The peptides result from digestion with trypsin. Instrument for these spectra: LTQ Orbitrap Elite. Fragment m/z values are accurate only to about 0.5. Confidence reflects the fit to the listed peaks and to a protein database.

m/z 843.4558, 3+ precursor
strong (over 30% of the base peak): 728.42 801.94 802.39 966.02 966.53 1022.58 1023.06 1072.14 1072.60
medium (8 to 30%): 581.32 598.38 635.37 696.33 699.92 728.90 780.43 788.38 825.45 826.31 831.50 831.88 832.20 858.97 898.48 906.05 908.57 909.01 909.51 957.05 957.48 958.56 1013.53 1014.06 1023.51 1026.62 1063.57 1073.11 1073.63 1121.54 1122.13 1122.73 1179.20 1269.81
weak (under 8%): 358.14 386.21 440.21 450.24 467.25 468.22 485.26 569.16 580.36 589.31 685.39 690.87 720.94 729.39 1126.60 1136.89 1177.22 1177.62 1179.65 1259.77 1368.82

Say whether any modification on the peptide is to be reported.
No.

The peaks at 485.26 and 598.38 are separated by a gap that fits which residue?
Between the peaks lies a gap of 113.12, matching leucine or isoleucine (L/I), for which the residue mass is 113.08.

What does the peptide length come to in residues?
23 amino acid residues.

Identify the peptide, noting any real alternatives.
* TANVVLNTLFGEPTIAVDTHIFR, 99%

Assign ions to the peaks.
{"y6": 788.38, "y11": 1269.81, "y11++": 635.37, "y12++": 699.92, "y13++": 728.42, "y14++": 801.94, "y16++": 909.01, "y17++": 966.02, "y18++": 1022.58, "y19++": 1072.14, "y20++": 1121.54, "b4": 386.21, "b5": 485.26, "b6": 598.38, "b12": 1259.77, "b22++": 1177.62, "y12-H2O++": 690.87, "y17-H2O++": 957.05, "y18-H2O++": 1013.53, "b6-H2O": 580.36, "b6-NH3": 581.32, "b9-H2O": 908.57, "a4": 358.14, "a9": 898.48}

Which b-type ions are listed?
b4, b5, b6, b12 and b22.

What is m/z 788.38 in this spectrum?
Assignment for m/z 788.38: y6, i.e. the last 6 residues (DTHIFR), charge 1+.